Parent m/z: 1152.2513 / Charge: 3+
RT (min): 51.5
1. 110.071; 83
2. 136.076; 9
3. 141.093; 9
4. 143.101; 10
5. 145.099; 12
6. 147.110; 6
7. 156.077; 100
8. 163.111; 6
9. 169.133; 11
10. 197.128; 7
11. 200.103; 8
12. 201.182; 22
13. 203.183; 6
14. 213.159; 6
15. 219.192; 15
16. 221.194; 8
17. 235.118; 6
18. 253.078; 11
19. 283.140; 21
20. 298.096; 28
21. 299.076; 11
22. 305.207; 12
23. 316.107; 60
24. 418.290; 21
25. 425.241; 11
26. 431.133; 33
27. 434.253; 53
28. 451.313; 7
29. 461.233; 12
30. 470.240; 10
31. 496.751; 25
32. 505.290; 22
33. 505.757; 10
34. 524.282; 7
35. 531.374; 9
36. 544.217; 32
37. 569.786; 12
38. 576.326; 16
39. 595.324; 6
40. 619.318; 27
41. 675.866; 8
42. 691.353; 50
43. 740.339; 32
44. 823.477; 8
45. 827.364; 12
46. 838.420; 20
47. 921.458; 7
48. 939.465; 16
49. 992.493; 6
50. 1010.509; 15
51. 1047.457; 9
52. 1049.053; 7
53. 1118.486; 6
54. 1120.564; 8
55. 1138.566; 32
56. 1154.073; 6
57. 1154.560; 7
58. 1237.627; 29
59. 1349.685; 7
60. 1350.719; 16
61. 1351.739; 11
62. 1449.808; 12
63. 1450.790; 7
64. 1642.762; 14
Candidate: [iTRAQ8plex]-EAADFTAQVIVLNHPGQIQAGYSPVLDC[Carbamidomethyl]H (99%)
Chemical formula: C146[13C]7H236N41[15N]O47S
Explained intensity: 70%
Bond coverage: 19 of 28
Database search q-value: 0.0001
Observed mass: 3453.732 Da
Residues the ladder does not order: L12-Q19, G21-Y22, P24-V25
Fragment annotation: 110.071 [imm. H], 136.076 [imm. Y], 156.077 [y1], 169.133 [int(PV-CO)], 197.128 [int(PV)], 200.103 [int(AQ)], 213.159 [int(VI)], 235.118 [int(HP)], 283.140 [int(PGQ)], 298.096 [y2-H2O], 316.107 [y2], 425.241 [int(PVLD)], 431.133 [y3], 434.253 [b1], 505.290 [b2], 524.282 [int(PGQIQ)], 544.217 [y4], 576.326 [b3], 691.353 [b4], 740.339 [y6], 827.364 [y7], 838.420 [b5], 921.458 [b6-H2O], 939.465 [b6], 992.493 [b7-H2O], 1010.509 [b7], 1047.457 [y9], 1118.486 [y10], 1120.564 [b8-H2O], 1138.566 [b8], 1237.627 [b9], 1349.685 [b23-NH3(2+)], 1350.719 [b10], 1449.808 [b11]

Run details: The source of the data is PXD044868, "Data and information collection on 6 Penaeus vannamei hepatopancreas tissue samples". The sample was obtained from Penaeus vannamei. The sample: material: hepatopancreas; treatment: white spot syndrome virus infection; time: 12 h post infection. Proteolysis: trypsin. Run on Q Exactive HF.